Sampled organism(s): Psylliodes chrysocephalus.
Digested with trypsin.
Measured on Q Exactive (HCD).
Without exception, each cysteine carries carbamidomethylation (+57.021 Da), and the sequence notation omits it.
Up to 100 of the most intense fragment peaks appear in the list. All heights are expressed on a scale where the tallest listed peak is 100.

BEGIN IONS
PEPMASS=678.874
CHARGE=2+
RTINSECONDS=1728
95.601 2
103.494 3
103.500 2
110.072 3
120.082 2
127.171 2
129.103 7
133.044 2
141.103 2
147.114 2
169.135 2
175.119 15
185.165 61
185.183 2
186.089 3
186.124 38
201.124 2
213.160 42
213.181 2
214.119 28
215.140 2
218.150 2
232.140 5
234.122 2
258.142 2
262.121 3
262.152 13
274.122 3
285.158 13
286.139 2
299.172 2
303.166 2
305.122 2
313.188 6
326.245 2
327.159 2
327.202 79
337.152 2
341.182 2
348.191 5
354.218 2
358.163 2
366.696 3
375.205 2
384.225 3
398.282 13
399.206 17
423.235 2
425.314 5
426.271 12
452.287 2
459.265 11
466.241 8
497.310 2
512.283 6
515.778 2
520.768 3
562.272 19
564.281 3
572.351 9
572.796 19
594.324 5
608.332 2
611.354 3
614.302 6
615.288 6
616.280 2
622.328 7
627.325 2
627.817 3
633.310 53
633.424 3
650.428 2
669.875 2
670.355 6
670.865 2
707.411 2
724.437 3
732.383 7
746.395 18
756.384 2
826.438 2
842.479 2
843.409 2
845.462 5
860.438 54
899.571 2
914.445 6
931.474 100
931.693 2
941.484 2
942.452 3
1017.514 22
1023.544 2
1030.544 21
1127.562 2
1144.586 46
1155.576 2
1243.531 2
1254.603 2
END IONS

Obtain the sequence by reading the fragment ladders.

Precursor at m/z 678.874 and 2+, hence neutral mass 1355.733 Da.

With water plus a proton (19.018) as the starting point, the y ladder from the C-terminus reads:
y1 175.119: +156.101 = R
y2 262.152: +87.033 = S
y3 399.206: +137.054 = H
y4 562.272: +163.066 = Y
y5 633.310: +71.038 = A
y6 746.395: +113.085 = L/I
y7 860.438: +114.043 = N
y8 931.474: +71.036 = A
y9 1030.544: +99.070 = V
y10 1144.586: +114.042 = N
MH+ exceeds the last y ion by 212.15, corresponding to tentatively L/I + V, order unknown

Start at 1.007 (a proton) and follow the b series from the N-terminus:
b2 213.160: +212.153 = tentatively L/I + V, order unknown
b3 327.202: +114.042 = N
b4 426.271: +99.069 = V
b5 497.310: +71.039 = A
b6 611.354: +114.044 = N
b7 724.437: +113.083 = L/I

Partial sequence: [gap 212.153]NVANLAYHSR. Any L could be I.

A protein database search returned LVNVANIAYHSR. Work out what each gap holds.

- LV: calculated 212.152, observed 212.153
Whole peptide: calculated 1355.731 Da, measured 1355.733.

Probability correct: 99%
Interpreted peaks: y8 at 931.47, b3 at 327.20, a2 at 185.17, y7 at 860.44, y5 at 633.31, y10 at 1144.59, b2 at 213.16, int. VN-CO at 186.12, int. VN at 214.12, y9 at 1030.54, y4 at 562.27, y10(2+) at 572.80, y6 at 746.40, y3 at 399.21, y1 at 175.12, y2 at 262.15, int. NVA at 285.16, b4 at 426.27, y8(2+) at 466.24, y11(2+) at 622.33, precursor-NH3(2+) at 670.36, int. VNV at 313.19, y8-NH3 at 914.45, int. IAY at 348.19, b6-NH3 at 594.32, b6 at 611.35, y10-NH3(2+) at 564.28, b7 at 724.44, int. AN at 186.09, int. VNVA at 384.23, immonium H at 110.07, y10-NH3 at 1127.56, y9(2+) at 515.78, y7-NH3 at 843.41, b5 at 497.31, int. ANI at 299.17, b7-NH3 at 707.41, y5-NH3 at 616.28